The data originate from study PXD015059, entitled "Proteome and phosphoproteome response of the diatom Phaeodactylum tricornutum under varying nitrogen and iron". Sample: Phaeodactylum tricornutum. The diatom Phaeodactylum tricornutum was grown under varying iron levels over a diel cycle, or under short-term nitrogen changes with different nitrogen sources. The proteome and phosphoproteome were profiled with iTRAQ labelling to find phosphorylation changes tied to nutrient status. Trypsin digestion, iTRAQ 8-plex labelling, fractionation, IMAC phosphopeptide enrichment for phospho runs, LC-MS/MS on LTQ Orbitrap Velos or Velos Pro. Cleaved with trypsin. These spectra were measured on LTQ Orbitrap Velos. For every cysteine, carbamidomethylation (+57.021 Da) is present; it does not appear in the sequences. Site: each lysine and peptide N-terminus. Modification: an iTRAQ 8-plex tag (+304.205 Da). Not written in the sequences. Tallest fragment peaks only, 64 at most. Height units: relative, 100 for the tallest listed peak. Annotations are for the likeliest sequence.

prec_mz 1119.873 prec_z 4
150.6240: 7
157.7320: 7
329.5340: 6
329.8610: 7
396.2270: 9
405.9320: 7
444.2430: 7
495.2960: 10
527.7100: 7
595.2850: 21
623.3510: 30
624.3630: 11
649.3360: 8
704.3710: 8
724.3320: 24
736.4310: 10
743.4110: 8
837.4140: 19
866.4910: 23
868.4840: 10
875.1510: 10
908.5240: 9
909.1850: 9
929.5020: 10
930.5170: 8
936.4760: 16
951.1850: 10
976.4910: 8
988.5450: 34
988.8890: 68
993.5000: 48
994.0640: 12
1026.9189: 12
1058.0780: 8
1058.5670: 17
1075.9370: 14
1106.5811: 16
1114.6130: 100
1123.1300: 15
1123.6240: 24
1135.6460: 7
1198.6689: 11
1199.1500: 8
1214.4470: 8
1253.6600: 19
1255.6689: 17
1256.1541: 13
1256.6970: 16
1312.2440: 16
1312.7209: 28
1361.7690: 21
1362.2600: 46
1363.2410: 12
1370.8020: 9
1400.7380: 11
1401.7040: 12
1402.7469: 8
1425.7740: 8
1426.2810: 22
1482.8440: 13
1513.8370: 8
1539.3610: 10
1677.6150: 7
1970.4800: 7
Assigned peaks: y5 = 595.2850 | y6 = 724.3320 | y7 = 837.4140 | y8 = 936.4760 | y9 = 993.5000 | y10 = 1106.5811 | y11 = 1253.6600 | y12 = 1400.7380 | y13 = 1513.8370 | b3 = 624.3630 | b5 = 866.4910 | b14²⁺ = 1058.0780 | b15²⁺ = 1114.6130 | b17²⁺ = 1198.6689 | b19²⁺ = 1255.6689 | b20²⁺ = 1312.2440 | b21²⁺ = 1361.7690 | b22²⁺ = 1425.7740 | y9-CH4SO = 929.5020 | y9-NH3 = 976.4910 | int(PAGGL) = 396.2270 | int(PAGGLV) = 495.2960 | b21²⁺+i = 1362.2600 | b22²⁺+i = 1426.2810
Match: TFAEIPN[-17.0265]GFAAFKEIPAGGLVQLLFFIGVLESSVM[+15.9949]R
Posterior probability: 65%
Precursor neutral mass: 4475.463 Da